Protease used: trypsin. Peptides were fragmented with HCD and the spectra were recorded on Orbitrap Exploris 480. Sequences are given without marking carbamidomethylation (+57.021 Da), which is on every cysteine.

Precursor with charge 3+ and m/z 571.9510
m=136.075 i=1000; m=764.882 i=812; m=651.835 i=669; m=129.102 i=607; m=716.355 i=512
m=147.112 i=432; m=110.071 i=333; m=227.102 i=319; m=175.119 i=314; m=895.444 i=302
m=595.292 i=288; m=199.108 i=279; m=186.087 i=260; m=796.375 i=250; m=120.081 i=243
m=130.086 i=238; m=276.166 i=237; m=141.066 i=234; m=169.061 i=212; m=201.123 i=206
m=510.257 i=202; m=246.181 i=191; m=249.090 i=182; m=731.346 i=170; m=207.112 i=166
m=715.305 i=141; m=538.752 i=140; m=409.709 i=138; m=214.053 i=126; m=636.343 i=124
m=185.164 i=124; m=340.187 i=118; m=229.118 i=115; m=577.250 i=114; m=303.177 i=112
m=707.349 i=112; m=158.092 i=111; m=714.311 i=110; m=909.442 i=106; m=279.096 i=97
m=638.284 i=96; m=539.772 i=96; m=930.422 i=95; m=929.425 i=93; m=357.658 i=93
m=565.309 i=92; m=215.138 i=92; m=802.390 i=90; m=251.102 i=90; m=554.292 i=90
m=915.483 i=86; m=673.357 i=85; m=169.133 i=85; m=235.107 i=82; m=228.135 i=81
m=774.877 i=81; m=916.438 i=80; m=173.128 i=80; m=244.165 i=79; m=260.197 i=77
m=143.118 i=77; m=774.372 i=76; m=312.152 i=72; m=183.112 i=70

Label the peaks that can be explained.
ion	m/z
y1 +R	175.12
y2 +T	276.17
y6^2+	409.71
y8^2+ +EE	538.75
y9^2+ +L	595.29
y10^2+ +L	651.84
y11^2+ +E	716.36
y12^2+ +P	764.88
y12^3+	510.26
b2 +AN	186.09
y7-NH3	930.42
y11-H2O^2+	707.35
b2-NH3	169.06
a2	158.09
internal PEL	340.19

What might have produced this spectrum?
1. ANPELLEEQREETR, 0.99